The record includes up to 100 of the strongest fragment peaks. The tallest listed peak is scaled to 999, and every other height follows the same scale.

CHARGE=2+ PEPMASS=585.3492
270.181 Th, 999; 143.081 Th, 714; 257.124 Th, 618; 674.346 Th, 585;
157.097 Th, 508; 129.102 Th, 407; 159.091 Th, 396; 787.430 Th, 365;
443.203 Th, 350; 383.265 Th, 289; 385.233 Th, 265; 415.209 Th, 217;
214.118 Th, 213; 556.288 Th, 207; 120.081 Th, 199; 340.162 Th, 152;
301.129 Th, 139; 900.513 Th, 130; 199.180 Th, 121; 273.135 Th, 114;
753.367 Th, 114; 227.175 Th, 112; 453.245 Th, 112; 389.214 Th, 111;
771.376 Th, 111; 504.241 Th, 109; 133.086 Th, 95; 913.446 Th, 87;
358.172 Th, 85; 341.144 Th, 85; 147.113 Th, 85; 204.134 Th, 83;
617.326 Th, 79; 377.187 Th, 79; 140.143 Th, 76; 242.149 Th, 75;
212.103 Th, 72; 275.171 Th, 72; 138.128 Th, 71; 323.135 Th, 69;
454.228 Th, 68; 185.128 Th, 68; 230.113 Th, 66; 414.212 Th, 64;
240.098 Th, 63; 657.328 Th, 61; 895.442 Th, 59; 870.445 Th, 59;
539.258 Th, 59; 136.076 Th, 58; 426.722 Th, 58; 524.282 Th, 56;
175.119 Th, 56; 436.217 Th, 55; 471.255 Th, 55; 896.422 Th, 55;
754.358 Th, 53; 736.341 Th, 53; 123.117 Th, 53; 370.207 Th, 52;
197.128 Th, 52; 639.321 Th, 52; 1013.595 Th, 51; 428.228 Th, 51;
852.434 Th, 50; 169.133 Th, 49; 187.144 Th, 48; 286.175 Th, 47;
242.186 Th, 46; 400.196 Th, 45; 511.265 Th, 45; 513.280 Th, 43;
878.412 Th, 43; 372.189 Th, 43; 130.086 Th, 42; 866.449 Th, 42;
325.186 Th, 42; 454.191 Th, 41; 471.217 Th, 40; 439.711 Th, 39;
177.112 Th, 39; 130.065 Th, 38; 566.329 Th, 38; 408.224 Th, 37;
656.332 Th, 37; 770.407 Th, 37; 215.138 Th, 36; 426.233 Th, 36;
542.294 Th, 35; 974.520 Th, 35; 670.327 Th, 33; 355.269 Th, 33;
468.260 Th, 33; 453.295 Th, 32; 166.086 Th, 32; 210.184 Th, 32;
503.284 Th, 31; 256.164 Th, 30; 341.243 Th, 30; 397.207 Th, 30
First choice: (carb)-ILLLGLDNAGK
Probability: 0.65
Next best: (carb)-ILILGLDNAGK (prob. 0.25)
Peak identities under the best match:
129.102,a1
130.086,y1-17
147.113,y1
157.097,b1
204.134,y2
242.186,a2
270.181,b2
275.171,y3
355.269,a3
372.189,y4-17
383.265,b3
389.214,y4
504.241,y5
617.326,y6
656.332,y7-18
674.346,y7
770.407,y8-17
787.430,y8
900.513,y9
1013.595,y10

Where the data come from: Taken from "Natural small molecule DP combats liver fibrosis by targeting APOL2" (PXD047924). Sampled organism(s): Homo sapiens. Sample conditions: strain: LX-2; material: hepatic stellate cell lysate (in vitro labeling); comparison: 10 µM DP-PT probe versus 10 µM DP-PT probe plus 50 µM DP. Cleavage enzyme: trypsin. Peptides were fragmented with HCD and the spectra were recorded on Q Exactive.